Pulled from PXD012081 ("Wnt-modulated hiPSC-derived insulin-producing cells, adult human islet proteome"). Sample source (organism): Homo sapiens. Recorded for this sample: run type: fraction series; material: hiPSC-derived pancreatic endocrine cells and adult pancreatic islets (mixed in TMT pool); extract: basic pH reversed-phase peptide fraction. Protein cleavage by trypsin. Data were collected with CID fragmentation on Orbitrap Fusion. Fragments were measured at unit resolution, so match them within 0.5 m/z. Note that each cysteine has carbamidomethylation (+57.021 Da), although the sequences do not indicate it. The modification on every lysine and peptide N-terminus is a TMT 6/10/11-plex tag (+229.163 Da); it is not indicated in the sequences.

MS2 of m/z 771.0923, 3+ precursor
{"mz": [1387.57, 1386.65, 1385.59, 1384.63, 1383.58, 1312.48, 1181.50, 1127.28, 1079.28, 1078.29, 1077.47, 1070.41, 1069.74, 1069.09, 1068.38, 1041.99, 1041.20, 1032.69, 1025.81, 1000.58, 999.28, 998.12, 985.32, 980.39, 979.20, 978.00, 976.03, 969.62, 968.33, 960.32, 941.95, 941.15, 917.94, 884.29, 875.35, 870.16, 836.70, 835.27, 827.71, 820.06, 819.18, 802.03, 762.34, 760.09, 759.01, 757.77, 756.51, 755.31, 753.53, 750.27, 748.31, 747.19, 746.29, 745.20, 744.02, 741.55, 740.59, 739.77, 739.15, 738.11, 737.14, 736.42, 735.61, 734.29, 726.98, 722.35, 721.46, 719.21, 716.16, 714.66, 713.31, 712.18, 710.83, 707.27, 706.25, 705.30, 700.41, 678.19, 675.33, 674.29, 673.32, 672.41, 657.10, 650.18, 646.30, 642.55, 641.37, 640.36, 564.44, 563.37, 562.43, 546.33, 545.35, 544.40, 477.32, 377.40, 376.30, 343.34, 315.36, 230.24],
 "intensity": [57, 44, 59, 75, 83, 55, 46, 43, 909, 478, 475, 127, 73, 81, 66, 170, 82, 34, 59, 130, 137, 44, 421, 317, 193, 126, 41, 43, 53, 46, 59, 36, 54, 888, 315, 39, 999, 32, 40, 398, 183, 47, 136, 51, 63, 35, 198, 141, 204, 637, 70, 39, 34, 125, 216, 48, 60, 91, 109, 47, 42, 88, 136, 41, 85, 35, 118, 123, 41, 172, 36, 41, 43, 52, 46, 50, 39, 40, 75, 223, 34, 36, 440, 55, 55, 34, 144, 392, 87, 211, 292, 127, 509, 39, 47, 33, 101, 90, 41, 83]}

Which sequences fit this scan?
LSDEPVEAKEDYTK
Certainty: 99%

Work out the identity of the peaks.
- b11++, 836.70
- y5 or y11++, 884.29
- b3, 545.35
- y7++ or y13+++, 657.10
- y13++, 985.32
- y3, 640.36
- b4, 674.29
- b9++, 714.66
- y3 13C, 641.37
- y4, 755.31
- b7, 999.28
- b3 13C, 546.33
- b8, 1070.41
- y8++, 721.46
- y1, 376.30
- b1, 343.34
- b4 13C, 675.33
- b12++, 917.94
- y2, 477.32
- y1 13C, 377.40